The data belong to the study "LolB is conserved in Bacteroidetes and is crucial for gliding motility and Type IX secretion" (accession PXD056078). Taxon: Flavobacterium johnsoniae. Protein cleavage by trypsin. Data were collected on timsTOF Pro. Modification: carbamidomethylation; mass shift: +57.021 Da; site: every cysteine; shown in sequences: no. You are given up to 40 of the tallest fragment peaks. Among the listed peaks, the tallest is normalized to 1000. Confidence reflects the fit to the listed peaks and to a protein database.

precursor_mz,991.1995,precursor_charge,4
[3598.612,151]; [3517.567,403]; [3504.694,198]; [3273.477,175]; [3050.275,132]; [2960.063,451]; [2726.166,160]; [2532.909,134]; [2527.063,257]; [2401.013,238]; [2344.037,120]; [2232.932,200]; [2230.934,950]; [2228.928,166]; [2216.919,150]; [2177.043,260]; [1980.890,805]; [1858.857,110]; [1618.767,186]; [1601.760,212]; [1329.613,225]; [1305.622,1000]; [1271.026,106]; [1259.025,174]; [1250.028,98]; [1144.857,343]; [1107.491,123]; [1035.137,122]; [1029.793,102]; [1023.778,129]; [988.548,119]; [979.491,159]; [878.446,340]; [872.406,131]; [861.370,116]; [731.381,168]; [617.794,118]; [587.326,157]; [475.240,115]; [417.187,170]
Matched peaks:
| m/z | ion |
|---|---|
| 587.326 | y6 |
| 731.381 | y8 |
| 878.446 | y9 |
| 979.491 | y10 |
| 2230.934 | y22 |
| 2344.037 | y23 |
| 2401.013 | y24 |
| 3517.567 | y34 |
| 861.370 | b9 |
| 1618.767 | b16 |
| 1250.028 | y25-NH3²⁺ |
| 1601.760 | b16-NH3 |
| 3598.612 | b36-H2O |
Sequence: GNSSVSNSQPLYVIDGIPM(+15.99)LNSGSGQPNDTFGSLAGGNR with a calcium ion in place of two protons (+37.947 Da); the site is not settled (very low)
Observed mass: 3960.769 Da